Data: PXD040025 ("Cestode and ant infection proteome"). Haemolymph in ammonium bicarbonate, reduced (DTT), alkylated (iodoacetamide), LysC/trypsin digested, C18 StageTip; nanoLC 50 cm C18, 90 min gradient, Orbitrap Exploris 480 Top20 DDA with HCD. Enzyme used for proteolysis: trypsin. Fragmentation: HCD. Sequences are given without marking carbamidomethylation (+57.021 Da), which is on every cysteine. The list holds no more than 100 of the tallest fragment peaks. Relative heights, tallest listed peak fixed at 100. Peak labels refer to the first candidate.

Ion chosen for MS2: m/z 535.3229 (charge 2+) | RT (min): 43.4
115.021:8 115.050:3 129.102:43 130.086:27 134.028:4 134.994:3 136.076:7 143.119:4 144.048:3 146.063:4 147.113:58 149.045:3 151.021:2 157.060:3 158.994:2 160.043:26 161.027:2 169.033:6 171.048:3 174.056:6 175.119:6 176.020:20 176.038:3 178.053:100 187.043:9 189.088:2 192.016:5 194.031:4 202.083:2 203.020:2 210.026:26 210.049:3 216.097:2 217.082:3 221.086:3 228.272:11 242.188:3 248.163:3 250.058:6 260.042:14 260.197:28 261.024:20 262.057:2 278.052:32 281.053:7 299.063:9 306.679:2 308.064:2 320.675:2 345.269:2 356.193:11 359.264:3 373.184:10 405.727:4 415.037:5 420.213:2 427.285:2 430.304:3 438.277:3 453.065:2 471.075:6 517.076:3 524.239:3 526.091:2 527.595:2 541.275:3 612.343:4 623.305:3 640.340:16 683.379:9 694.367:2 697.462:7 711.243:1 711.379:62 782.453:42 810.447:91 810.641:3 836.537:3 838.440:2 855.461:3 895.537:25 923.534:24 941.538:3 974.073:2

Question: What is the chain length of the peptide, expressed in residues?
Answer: Residues: 10.

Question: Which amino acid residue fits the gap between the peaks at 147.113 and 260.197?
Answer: The gap amounts to 113.084; the matching residue is leucine or isoleucine (L/I) at residue mass 113.084.

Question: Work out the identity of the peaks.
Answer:
y1 +K: 147.113
y2 +I: 260.197
y3 +V: 359.264
y4 +A: 430.304
y7 +PAV: 697.462
y8²⁺ +R: 427.285
b2 +SE: 217.082
b3 +R: 373.184
b5 +PA: 541.275
b6 +V: 640.340
b6²⁺: 320.675
b7 +A: 711.379
b7²⁺: 356.193
b8 +V: 810.447
b8²⁺: 405.727
b9 +I: 923.534
y1-H2O: 129.102
y1-NH3: 130.086
y2-H2O: 242.188
y8-NH3: 836.537
a2: 189.088
a6: 612.343
a8: 782.453
a9: 895.537

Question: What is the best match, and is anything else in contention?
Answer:
- SERPAVAVIK (confidence 0.99)

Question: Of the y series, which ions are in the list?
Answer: y1, y2, y3, y4, y7 and y8.

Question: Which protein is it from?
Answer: Transferrin (LOC112464593, A0A6J1R3S6, Temnothorax curvispinosus), residues 461 to 470; the same sequence is also encoded elsewhere (other genes: 1).